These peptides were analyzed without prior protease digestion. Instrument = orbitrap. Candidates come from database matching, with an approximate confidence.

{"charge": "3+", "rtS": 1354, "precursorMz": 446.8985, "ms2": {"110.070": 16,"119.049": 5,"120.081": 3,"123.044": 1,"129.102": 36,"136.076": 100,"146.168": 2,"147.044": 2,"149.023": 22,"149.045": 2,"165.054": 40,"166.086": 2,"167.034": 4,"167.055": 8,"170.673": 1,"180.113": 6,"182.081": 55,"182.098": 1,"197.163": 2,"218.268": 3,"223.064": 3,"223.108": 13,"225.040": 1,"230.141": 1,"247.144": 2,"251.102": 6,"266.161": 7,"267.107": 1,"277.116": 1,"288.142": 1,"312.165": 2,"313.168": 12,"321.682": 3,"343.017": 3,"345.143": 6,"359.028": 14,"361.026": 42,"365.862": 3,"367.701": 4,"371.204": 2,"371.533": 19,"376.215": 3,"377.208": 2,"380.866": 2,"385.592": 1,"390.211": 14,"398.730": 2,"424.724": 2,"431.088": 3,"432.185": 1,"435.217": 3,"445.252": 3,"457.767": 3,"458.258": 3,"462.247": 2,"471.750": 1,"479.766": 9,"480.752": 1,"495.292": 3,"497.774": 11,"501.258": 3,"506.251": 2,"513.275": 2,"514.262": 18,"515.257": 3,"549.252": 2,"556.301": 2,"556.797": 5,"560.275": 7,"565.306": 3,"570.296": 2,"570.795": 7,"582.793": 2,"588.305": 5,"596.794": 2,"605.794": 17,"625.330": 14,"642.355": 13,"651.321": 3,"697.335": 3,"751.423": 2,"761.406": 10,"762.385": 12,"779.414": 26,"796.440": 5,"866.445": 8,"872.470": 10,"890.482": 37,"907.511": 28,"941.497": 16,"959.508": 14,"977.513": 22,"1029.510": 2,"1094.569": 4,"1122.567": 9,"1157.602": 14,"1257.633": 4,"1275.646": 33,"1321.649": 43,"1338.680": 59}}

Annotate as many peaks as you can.
182.081 -> y1 +Y | 345.143 -> y2 +Y | 560.275 -> y4 +KS | 697.335 -> y5 +H | 549.252 -> y8 2+ +RED | 605.794 -> y9 2+ +I | 642.355 -> b5 | 321.682 -> b5 2+ | 779.414 -> b6 +H | 390.211 -> b6 2+ | 907.511 -> b7 +K | 497.774 -> b8 2+ +S | 1157.602 -> b9 +Y | 596.794 -> y9-H2O 2+ | 625.330 -> b5-NH3 | 313.168 -> b5-NH3 2+ | 761.406 -> b6-H2O | 762.385 -> b6-NH3 | 890.482 -> b7-NH3 | 445.252 -> b7-H2O 2+ | 977.513 -> b8-NH3 | 570.296 -> b9-H2O 2+ | 570.795 -> b9-NH3 2+ | 751.423 -> a6 | 1338.680 -> precursor | 223.108 -> internal SY-CO | 251.102 -> internal SY | 266.161 -> internal HK | 514.262 -> internal IRED | 110.070 -> H immonium | 136.076 -> Y immonium

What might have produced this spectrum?
  KIREDHKSYY (99%)

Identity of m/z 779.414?
The ion b6 gives the peak at m/z 779.414; it corresponds to the first 6 residues (KIREDH), charge 1+.

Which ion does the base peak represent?
At m/z 136.076 the ion is Y immonium, which denotes the immonium ion of tyrosine.